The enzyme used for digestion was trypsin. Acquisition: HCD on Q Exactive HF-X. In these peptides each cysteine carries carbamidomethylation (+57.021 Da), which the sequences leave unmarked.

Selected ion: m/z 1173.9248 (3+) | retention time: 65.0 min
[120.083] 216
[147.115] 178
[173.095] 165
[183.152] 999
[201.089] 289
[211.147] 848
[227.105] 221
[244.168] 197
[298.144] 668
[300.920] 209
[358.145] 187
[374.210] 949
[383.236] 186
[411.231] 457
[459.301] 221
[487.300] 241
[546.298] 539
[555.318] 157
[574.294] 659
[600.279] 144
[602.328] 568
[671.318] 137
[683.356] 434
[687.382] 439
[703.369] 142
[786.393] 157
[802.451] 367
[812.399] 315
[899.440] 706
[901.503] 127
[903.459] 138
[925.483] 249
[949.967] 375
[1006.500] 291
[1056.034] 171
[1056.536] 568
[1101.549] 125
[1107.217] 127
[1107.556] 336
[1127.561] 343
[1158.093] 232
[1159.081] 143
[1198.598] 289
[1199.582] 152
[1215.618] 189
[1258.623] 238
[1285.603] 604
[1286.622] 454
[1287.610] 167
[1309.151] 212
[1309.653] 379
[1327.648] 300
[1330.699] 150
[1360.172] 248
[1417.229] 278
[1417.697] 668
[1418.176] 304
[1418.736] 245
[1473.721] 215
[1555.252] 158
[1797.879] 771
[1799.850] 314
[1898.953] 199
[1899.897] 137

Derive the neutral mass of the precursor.
3518.753 Da, where the mass equals 3 times (m/z − 1.00728).

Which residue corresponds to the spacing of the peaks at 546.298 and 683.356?
The gap amounts to 137.058; the matching residue is histidine (H) at residue mass 137.059.

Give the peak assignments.
147.115: y1 +K | 546.298: y5 | 683.356: y6 +H | 812.399: y7 +E | 925.483: y8 +L | 1056.536: y9 +M | 1127.561: y10 +A | 1198.598: y11 +A | 1327.648: y12 +E | 786.393: y14 2+ +MI | 1797.879: y16 +PE | 899.440: y16 2+ | 1898.953: y17 +T | 949.967: y17 2+ | 1006.500: y18 2+ +L | 1056.034: y19 2+ +V | 1158.093: y21 2+ +GF | 1258.623: y23 2+ +SN | 1309.151: y24 2+ +T | 1473.721: y27 2+ +IDT | 1555.252: y28 2+ +Y | 201.089: b2 +AE | 298.144: b3 +P | 411.231: b4 +I | 574.294: b5 +Y | 687.382: b6 +I | 903.459: b8 +DT | 1309.653: y12-H2O | 173.095: a2 | 383.236: a4 | 183.152: int PI-CO | 211.147: int PI | 227.105: int EP | 358.145: int PEM | 374.210: int PIY | 487.300: int PIYI | 600.279: int PEMIE | 602.328: int PIYID | 671.318: int PEMIEA | 120.083: imm(F)

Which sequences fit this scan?
AEPIYIDTTSNGFVLTPEMIEAAMLEHGDQVK
Conf.: 0.99

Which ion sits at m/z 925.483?
What appears at m/z 925.483 is y8, namely the last 8 residues (LEHGDQVK), charge 1+.